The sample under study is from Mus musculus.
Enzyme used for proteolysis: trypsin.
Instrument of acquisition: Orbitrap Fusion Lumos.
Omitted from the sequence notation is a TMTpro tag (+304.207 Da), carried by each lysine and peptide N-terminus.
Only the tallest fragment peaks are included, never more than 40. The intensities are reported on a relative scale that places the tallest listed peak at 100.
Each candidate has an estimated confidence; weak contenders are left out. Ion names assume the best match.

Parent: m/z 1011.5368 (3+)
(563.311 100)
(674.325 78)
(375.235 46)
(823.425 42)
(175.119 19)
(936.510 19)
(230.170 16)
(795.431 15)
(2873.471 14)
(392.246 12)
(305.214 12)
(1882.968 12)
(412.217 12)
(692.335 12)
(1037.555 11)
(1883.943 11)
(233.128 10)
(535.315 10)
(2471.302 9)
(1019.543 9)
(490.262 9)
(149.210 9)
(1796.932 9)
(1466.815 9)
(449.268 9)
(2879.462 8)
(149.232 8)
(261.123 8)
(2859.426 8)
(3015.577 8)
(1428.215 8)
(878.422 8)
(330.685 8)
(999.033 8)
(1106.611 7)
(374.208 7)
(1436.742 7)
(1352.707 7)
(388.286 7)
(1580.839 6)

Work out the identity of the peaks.
175.119 -> y1 +R | 375.235 -> y3 +TV | 490.262 -> y4 +D | 692.335 -> y5 +W(ox) | 1580.839 -> y10 | 1882.968 -> y13 +SSQ | 392.246 -> b1 +S | 449.268 -> b2 +G | 563.311 -> b3 +N | 823.425 -> b5 +PY | 936.510 -> b6 +I | 1037.555 -> b7 +T | 674.325 -> y5-H2O | 1019.543 -> b7-H2O | 535.315 -> a3 | 795.431 -> a5 | 233.128 -> internal PY-CO | 261.123 -> internal PY | 374.208 -> internal PYI | 305.214 -> tag ion

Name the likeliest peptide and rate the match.
SGNPYITLSSQDINNKW(ox)DTVR, 0.90

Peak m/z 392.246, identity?
m/z 392.246 is identified as b1, representing the first residue (S), charge 1+.